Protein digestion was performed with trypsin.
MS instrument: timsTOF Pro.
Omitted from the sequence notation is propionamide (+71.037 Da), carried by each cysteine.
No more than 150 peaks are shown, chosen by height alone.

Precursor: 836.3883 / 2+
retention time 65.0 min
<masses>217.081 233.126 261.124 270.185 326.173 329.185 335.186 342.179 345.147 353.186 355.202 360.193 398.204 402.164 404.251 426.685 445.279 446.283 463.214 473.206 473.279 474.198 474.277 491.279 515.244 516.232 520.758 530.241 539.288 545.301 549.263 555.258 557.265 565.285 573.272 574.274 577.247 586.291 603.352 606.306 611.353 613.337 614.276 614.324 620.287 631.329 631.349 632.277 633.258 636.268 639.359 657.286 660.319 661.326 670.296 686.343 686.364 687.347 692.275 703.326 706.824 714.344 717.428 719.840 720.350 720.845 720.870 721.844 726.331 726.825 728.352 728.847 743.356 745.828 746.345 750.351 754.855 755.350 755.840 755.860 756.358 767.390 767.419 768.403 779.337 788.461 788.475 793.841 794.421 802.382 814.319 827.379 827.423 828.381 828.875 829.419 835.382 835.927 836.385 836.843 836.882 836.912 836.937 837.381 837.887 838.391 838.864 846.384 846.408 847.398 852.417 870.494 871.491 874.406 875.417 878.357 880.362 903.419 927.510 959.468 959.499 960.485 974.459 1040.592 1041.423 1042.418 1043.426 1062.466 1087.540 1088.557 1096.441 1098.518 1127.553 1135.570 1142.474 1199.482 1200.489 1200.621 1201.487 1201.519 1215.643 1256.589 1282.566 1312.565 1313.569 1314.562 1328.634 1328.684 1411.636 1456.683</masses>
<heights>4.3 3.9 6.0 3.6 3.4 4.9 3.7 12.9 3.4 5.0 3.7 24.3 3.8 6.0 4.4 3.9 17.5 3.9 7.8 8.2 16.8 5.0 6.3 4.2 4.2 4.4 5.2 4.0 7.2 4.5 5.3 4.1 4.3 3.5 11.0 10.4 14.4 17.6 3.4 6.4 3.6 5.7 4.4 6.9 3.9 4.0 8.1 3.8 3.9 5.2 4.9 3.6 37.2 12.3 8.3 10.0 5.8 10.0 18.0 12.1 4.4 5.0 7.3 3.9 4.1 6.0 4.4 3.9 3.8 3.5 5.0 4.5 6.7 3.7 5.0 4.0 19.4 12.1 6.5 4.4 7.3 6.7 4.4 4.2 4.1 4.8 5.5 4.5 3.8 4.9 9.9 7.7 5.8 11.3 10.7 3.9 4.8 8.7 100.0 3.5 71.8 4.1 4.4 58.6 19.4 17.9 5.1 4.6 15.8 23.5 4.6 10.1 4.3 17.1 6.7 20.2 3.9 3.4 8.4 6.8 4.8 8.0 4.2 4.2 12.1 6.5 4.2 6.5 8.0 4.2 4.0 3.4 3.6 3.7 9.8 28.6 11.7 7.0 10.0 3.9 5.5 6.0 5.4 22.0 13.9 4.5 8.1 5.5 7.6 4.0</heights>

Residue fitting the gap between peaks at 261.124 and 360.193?
The gap comes to 99.069. The residue that fits is valine (V), residue mass 99.068.

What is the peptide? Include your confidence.
YPVLGTYWDNCNR (0.99)

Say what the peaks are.
233.126 (a2); 261.124 (b2); 342.179 (b3-H2O); 360.193 (b3); 445.279 (a4); 446.283 (a4 isotope); 463.214 (y3); 473.279 (b4); 577.247 (y4); 603.352 (a6); 613.337 (b6-H2O); 631.349 (b6); 692.275 (y5); 746.345 (y12-NH3 2+); 754.855 (y12 2+); 755.350 (y12 2+ isotope); 794.421 (b7); 827.379 (p-H2O 2+); 836.385 (p 2+); 836.882 (p 2+ isotope); 837.381 (p 2+ 2nd isotope); 837.887 (p 2+ 3rd isotope); 878.357 (y6); 1041.423 (y7); 1042.418 (y7 isotope); 1043.426 (y7 2nd isotope); 1142.474 (y8); 1199.482 (y9); 1200.489 (y9 isotope); 1201.487 (y9 2nd isotope); 1312.565 (y10); 1313.569 (y10 isotope); 1314.562 (y10 2nd isotope); 1411.636 (y11)

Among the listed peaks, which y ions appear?
y3, y4, y5, y6, y7, y8, y9, y10, y11 and y12.

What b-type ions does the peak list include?
b2, b3, b4, b6 and b7.

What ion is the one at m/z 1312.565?
m/z 1312.565 is assigned as y10, that is, the last 10 residues (LGTYWDNCNR), charge 1+.

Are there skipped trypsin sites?
No missed sites.